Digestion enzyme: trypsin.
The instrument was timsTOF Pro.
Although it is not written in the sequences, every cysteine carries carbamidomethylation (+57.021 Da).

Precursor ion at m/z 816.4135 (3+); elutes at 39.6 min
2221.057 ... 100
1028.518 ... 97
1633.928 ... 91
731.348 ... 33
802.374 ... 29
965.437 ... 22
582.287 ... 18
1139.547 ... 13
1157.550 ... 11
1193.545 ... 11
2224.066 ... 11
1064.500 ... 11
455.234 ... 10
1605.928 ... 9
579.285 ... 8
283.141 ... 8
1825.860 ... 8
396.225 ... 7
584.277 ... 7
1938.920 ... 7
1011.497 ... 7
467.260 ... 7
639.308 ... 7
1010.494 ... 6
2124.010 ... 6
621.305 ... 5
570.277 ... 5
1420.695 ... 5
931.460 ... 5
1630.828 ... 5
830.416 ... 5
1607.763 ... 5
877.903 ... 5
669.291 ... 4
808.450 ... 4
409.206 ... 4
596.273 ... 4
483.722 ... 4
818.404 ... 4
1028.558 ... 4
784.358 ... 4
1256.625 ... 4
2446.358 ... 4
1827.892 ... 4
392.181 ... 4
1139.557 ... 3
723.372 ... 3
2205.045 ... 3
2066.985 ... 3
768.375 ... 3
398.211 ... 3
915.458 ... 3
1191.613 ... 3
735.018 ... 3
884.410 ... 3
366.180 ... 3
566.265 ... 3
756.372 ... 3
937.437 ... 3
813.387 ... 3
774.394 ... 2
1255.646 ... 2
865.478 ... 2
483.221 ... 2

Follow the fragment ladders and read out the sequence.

The precursor at m/z 816.4135 with charge 3+ has a neutral mass of 2446.219 Da.

y ladder as read from the C-terminus, with water plus a proton (19.018) as the base:
y(n) 398.211: +379.193 = an unresolved gap
y(n) 455.234: +57.023 = G
y(n) 584.277: +129.043 = E
y(n) 731.348: +147.071 = F
y(n) 830.416: +99.068 = V
y(n) 931.460: +101.044 = T
y(n) 1028.518: +97.058 = P
y(n) 1157.550: +129.032 = E
y(n) 1256.625: +99.075 = V
y(n) 1938.920: +682.295 = an unresolved gap
y(n) 2066.985: +128.065 = Q
y(n) 2124.010: +57.025 = G
y(n) 2221.057: +97.047 = P
Subtracting the last y ion from MH+: 226.17 = a gap consistent with L/I + L/I

b series, read from the N-terminus, starting from a proton (1.007):
b(n) 808.450: +807.443 = an unresolved gap
b(n) 865.478: +57.028 = G
b(n) 1028.558: +163.080 = Y
b(n) 1191.613: +163.055 = Y

Joining the ladders at b 808.450 and y 1938.920: 299.14 = an unresolved gap

Partial sequence: [226.17 Da]PGQ[299.14 Da]GYYVEPTVFEG[379.193 Da].

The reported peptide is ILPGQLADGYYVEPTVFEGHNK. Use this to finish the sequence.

226.17 = IL (calculated 226.168)
299.14 = LAD (calculated 299.148)
379.193 = HNK (calculated 379.197)
Its calculated mass is 2446.217 Da, and the precursor gives 2446.219.

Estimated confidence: 0.99
Fragment matches: {"283.141": "int PGQ", "366.180": "y6++", "392.181": "int YVE", "396.225": "int LPGQ", "398.211": "y3", "455.234": "y4", "467.260": "int PGQLA", "483.221": "int GYYV", "566.265": "y5-H2O", "570.277": "y10-H2O++", "579.285": "y10++", "582.287": "int PGQLAD", "584.277": "y5", "731.348": "y6", "808.450": "b8", "813.387": "y7-NH3", "830.416": "y7", "865.478": "b9", "877.903": "y15++", "931.460": "y8", "1010.494": "y9-H2O", "1011.497": "b10-NH3", "1028.518": "y9", "1028.558": "b10", "1139.547": "y10-H2O", "1157.550": "y10", "1191.613": "b11", "1256.625": "y11", "1825.860": "y16", "1938.920": "y17", "2066.985": "y18", "2124.010": "y19", "2221.057": "y20"}